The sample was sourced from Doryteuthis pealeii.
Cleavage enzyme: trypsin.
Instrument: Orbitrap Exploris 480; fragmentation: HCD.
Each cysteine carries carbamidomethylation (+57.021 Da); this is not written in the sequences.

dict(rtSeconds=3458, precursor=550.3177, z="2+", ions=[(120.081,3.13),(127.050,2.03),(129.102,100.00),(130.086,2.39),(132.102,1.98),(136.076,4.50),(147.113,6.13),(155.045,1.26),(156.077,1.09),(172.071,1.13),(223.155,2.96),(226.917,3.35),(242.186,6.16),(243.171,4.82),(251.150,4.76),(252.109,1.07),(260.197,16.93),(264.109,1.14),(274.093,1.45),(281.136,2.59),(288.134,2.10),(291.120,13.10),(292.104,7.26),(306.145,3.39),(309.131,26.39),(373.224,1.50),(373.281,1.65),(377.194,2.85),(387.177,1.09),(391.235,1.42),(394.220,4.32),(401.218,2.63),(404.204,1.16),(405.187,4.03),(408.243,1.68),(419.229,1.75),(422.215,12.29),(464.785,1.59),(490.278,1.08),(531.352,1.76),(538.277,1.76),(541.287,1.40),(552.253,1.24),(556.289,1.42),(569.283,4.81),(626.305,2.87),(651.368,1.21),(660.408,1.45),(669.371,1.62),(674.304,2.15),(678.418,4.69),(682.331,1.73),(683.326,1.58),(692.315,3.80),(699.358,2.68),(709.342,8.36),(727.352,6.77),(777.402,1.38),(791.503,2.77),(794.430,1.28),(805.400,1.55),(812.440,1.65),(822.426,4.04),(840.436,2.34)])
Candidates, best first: {"GNHLFGTLKL": "99%"}
Formula: C51H82N14O13
Mass error: +2.1 ppm
Backbone bonds with an ion: 8 of 9
Measured neutral mass: 1098.621 Da
Residues whose order the peaks leave open: G1-N2
Assigned peaks:
  309.131 b3
  260.197 y2
  291.120 b3-18
  422.215 b4
  709.342 b7-18
  292.104 b3-17
  727.352 b7
  242.186 y2-18
  243.171 y2-17
  569.283 b5
  251.150 int HL
  678.418 y6
  394.220 a4
  822.426 b8-18
  405.187 b4-17
  306.145 int FGT
  120.081 immonium F
  223.155 int HL-28
  626.305 b6
  791.503 y7
  699.358 a7
  281.136 a3
  840.436 b8
  288.134 int FGT-18
  132.102 y1
  531.352 y5
  419.229 int LFGT
  373.281 y3
  812.440 a8
  464.785 y8^2+
  660.408 y6-18
  541.287 a5
  155.045 b2-17
  552.253 b5-17
  404.204 b4-18
  172.071 b2
  252.109 int NH